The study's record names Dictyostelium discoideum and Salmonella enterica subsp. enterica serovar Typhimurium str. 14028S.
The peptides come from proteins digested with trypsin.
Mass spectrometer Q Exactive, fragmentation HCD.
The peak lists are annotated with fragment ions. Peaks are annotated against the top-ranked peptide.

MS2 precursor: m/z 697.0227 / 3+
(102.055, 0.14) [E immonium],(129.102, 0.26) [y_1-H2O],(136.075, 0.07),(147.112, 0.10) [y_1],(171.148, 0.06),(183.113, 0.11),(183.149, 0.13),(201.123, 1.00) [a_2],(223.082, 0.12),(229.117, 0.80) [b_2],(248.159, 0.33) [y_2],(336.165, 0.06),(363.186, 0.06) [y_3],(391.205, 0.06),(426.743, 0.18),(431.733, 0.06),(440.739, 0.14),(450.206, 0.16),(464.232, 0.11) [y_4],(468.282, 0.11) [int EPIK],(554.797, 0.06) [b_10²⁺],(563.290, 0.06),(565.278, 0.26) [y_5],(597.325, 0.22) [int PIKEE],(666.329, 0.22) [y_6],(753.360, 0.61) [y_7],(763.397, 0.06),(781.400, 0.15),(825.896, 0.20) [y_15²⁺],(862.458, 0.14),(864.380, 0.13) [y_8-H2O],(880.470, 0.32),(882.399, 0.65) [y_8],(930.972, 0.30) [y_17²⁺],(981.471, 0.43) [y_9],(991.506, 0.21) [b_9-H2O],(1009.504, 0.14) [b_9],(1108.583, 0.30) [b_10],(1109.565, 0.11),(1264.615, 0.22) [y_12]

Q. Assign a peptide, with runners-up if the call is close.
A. VEPIKEEPSVVESTTTDTK
Certainty: near certain